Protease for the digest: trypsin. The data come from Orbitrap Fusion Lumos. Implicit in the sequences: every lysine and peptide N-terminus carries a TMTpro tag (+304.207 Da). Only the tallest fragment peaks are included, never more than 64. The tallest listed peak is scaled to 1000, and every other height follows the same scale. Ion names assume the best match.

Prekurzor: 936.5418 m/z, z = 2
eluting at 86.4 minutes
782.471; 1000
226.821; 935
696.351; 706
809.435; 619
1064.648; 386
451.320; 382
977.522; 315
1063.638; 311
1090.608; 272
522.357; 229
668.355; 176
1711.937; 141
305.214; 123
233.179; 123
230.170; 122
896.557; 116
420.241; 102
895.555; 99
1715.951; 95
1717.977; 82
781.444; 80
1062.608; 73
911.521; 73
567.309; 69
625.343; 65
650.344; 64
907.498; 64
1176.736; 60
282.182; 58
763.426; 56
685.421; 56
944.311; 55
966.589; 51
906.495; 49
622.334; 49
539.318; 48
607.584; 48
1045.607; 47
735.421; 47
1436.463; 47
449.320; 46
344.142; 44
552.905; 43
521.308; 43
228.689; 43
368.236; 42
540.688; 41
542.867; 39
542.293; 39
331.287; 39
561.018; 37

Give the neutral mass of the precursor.
Evaluating 2 × (m/z − 1.00728) gives 1871.069 Da.

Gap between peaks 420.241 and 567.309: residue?
Taking the difference yields 147.068, in agreement with phenylalanine (F), residue mass 147.068.

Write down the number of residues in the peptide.
A total of 11 residues.

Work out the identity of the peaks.
* 782.471 = y4
* 696.351 = b3
* 809.435 = b4
* 1064.648 = y7 iso1
* 451.320 = y1
* 977.522 = b6
* 1063.638 = y7
* 1090.608 = b7
* 522.357 = y2
* 668.355 = a3
* 305.214 = whole tag
* 420.241 = b1
* 895.555 = y5
* 781.444 = a4
* 1062.608 = a7
* 567.309 = b2
* 1176.736 = y8
* 282.182 = internal-LPA
* 685.421 = y3
* 966.589 = y6
* 906.495 = b5
* 539.318 = a2
* 542.293 = internal-PALPY

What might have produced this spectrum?
S[Formyl]FELPALPYAK (prob. 90%)